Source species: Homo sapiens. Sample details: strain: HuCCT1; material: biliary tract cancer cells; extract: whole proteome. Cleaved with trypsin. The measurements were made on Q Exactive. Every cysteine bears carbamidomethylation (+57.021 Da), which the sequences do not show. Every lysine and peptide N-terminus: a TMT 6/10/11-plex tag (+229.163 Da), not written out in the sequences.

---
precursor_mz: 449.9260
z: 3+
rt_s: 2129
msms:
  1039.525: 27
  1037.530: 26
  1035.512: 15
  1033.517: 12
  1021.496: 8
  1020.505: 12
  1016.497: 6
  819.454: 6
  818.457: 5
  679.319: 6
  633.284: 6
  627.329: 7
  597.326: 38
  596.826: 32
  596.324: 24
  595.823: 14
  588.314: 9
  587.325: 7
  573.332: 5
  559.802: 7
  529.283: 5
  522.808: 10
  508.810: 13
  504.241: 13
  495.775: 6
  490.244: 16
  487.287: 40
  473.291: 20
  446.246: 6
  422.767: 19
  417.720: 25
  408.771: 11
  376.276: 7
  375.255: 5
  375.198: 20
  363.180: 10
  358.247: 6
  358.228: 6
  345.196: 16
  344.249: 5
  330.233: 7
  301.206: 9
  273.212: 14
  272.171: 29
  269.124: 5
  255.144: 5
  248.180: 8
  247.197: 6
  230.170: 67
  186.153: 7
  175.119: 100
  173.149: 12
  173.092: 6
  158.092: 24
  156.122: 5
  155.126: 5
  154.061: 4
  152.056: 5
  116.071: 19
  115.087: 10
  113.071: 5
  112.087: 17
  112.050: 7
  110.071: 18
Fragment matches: 112.087 imm R-NH3, 158.092 y1-NH3, 175.119 y1, 230.170 tag ion, 330.233 a1, 358.228 b1, 358.247 b2++, 375.198 y3, 422.767 b3++, 487.287 b4++, 495.775 y6++, 504.241 y4, 522.808 b5++, 587.325 b6++, 633.284 y5
Best hit: QKEEAER (95%)
Modifications: only the fixed ones; Neutral mass: 1346.756 Da